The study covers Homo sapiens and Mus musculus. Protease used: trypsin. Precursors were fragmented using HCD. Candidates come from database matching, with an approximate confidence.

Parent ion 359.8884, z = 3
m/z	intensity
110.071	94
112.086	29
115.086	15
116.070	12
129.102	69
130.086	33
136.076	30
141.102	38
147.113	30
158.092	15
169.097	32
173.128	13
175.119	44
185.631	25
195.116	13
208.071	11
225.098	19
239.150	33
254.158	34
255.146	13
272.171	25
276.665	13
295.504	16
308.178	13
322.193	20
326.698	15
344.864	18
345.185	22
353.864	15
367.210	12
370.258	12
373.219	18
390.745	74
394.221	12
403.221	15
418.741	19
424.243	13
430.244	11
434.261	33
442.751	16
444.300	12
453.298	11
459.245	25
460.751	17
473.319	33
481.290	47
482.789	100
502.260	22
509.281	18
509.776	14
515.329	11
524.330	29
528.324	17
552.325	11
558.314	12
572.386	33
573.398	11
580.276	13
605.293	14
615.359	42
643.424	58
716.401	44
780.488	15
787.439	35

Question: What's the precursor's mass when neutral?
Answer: Computed: 1076.643 Da. Method: (m/z − 1.00728) × 3.

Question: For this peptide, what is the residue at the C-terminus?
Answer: Lysine (K)

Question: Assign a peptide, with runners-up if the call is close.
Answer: IPSHAVVARK (prob. 99%)

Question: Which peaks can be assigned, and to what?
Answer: 110.071 (immonium H) | 112.086 (immonium R-NH3) | 129.102 (y1-H2O+) | 130.086 (y1-NH3+) | 147.113 (y1+) | 322.193 (y9+++) | 390.745 (y7++) | 434.261 (y8++) | 473.319 (y4+) | 482.789 (y9++) | 572.386 (y5+) | 643.424 (y6+) | 780.488 (y7+)